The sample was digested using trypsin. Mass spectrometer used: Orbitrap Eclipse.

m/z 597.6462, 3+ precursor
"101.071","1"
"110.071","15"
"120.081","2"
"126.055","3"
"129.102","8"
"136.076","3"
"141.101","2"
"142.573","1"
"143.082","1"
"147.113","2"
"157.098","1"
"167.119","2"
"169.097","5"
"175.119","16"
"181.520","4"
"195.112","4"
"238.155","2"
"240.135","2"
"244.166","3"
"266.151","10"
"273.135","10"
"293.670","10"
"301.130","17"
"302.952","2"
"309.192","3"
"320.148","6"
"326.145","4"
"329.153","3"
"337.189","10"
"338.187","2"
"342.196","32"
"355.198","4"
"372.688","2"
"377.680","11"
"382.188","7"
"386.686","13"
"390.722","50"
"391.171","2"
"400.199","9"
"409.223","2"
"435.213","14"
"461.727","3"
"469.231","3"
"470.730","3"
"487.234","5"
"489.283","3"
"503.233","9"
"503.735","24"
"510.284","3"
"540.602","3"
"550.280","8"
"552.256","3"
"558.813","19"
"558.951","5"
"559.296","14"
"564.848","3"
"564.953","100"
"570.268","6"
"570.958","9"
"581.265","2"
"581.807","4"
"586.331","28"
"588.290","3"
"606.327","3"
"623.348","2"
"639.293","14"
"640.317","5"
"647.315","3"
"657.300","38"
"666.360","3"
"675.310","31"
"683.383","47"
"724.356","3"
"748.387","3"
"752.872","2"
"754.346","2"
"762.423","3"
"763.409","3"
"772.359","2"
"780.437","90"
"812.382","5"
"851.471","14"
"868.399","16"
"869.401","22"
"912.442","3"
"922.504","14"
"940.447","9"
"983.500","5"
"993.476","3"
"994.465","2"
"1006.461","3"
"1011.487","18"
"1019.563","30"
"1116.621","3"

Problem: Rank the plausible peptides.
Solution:
#1 HYVSTSPPAAPPPAKDR [99%]

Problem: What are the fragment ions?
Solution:
  110.071 imm(H)
  136.076 imm(Y)
  141.101 internal-PA-CO
  143.082 internal-AA
  167.119 internal-PP-CO
  169.097 internal-PA
  175.119 y1
  195.112 internal-PP
  240.135 internal-PAA
  266.151 internal-PPA
  273.135 a2
  293.670 y5++
  301.130 b2
  329.153 b6-H2O++
  337.189 internal-PPAA
  342.196 y6++
  377.680 b7-H2O++
  382.188 b3-H2O
  386.686 b7++
  390.722 y7++
  400.199 b3
  435.213 b8++
  461.727 b9-H2O++
  470.730 b9++
  487.234 b4
  489.283 y4
  510.284 y10++
  558.813 y11++
  570.268 b5-H2O
  586.331 y5
  606.327 internal-PPPAKD
  647.315 a6
  657.300 b6-H2O
  666.360 y6-NH3
  675.310 b6
  683.383 y6
  754.346 b7-H2O
  762.423 y7-H2O
  763.409 y7-NH3
  772.359 b7
  780.437 y7
  851.471 y8
  922.504 y9
  940.447 b9
  983.500 a10
  993.476 b10-H2O
  1011.487 b10
  1019.563 y10
  1116.621 y11